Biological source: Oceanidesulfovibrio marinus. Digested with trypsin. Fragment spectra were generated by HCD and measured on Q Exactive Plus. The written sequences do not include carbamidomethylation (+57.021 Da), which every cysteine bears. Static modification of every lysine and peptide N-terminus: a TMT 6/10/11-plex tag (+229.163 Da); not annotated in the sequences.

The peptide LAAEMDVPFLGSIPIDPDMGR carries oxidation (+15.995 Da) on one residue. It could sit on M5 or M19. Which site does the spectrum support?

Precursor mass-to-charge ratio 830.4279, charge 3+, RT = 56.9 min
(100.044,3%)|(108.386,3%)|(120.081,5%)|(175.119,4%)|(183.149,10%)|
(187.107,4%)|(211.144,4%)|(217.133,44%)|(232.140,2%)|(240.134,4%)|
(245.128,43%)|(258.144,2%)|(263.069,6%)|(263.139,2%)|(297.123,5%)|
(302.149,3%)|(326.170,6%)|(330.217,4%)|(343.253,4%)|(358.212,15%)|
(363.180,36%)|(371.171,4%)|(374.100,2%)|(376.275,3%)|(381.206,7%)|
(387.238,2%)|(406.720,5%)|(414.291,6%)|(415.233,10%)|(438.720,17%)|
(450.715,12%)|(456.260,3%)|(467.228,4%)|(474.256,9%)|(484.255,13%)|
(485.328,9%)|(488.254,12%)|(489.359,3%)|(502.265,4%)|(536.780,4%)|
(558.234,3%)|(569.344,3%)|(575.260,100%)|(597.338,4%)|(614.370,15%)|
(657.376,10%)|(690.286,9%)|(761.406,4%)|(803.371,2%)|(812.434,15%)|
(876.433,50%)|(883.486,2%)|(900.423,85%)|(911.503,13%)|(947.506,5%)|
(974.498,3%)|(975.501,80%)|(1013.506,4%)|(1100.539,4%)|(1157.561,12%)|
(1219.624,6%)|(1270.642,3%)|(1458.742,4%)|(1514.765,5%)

Site = M5; peptide = LAAEM(+15.99)DVPFLGSIPIDPDMGR. y5 at 575.260, y8 at 900.423 and b7 at 975.501 can be explained by M5 but not by M19.

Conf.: 0.99
Fragment annotation: 575.26 -> y5; 900.42 -> y8; 975.50 -> b7; 876.43 -> b6; 217.13 -> int PF-CO; 245.13 -> int PF; 363.18 -> y3; 614.37 -> b4; 812.43 -> b6-CH4SO; 358.21 -> int PFL; 911.50 -> b7-CH4SO; 1157.56 -> y11; 450.72 -> y8²⁺; 183.15 -> int IP-CO; 415.23 -> int PFLG; 485.33 -> b3; 690.29 -> y6; 326.17 -> int PID; 263.07 -> int M(+15.99)D; 414.29 -> b2; 1219.62 -> b9; 1514.77 -> y14; 947.51 -> a7; 120.08 -> immonium F; 502.27 -> int PFLGS; 761.41 -> b5; 175.12 -> y1; 1458.74 -> b12-H2O; 1100.54 -> y10; 343.25 -> b1; 1013.51 -> y9; 240.13 -> int LGS-H2O; 211.14 -> int IP; 558.23 -> y5-NH3; 1270.64 -> y12; 258.14 -> int LGS; 803.37 -> y7; 232.14 -> y2